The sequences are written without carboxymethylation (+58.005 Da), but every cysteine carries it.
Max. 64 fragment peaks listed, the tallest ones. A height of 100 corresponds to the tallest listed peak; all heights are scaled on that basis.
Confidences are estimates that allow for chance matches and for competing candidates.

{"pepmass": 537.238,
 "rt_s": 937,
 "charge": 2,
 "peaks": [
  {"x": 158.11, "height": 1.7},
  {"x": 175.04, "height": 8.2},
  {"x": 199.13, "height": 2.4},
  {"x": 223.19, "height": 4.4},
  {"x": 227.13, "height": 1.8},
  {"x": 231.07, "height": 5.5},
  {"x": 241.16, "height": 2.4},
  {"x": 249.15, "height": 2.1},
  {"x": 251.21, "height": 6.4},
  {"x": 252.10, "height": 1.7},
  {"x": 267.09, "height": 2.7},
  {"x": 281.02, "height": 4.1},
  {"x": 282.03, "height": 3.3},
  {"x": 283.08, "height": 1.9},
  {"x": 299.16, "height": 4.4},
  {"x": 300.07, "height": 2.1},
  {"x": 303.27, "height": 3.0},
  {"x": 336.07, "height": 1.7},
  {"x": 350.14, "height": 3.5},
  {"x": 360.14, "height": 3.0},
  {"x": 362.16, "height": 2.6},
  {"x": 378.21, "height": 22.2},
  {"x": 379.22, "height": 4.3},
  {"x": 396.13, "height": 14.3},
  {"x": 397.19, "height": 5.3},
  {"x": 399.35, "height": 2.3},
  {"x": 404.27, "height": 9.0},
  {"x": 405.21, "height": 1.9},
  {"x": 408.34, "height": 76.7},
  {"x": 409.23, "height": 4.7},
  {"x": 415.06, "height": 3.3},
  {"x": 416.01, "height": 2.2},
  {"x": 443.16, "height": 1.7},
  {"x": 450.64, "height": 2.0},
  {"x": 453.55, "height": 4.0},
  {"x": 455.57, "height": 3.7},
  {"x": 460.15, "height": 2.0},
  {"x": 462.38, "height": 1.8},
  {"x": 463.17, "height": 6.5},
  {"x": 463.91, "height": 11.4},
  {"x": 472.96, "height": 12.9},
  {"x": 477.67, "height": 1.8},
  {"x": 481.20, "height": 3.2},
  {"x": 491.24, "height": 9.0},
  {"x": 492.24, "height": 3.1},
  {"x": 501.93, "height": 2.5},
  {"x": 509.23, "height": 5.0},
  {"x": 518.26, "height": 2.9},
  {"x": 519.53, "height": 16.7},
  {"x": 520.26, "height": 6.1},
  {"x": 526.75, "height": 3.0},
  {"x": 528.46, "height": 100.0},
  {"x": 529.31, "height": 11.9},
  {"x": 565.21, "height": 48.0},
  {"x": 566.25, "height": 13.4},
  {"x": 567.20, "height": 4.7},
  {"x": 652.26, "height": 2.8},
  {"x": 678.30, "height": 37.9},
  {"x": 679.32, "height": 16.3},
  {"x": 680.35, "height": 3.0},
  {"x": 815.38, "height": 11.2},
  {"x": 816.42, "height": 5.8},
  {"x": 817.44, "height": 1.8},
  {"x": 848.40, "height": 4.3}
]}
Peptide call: EEHLCTQR (very high)
PTMs: only the fixed ones
Observed mass: 1072.461 Da
Residues the ladder does not order: none
Identified fragments:
- 175.04: y1
- 303.27: y2
- 404.27: y3
- 565.21: y4
- 678.30: y5
- 815.38: y6
- 408.34: y6++
- 472.96: y7++
- 396.13: b3
- 509.23: b4
- 463.91: y7-H2O++
- 241.16: b2-H2O
- 378.21: b3-H2O
- 491.24: b4-H2O
- 652.26: b5-H2O
- 231.07: a2
- 481.20: a4
- 528.46: parent-H2O++
- 379.22: b3-H2O iso1
- 397.19: b3 iso1
- 405.21: y3 iso1
- 492.24: b4-H2O iso1
- 566.25: y4 iso1
- 679.32: y5 iso1
- 816.42: y6 iso1

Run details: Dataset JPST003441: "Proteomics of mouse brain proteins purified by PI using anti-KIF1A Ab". The sample analysed here came from Mus musculus. Recorded for this sample: material: brain; treatment: pull-down with anti-KIF1A antibody. The proteins had been digested by trypsin. Instrument = Orbitrap Fusion Lumos; fragmentation = HCD. Fragment masses are of low resolution, good to about 0.5 m/z.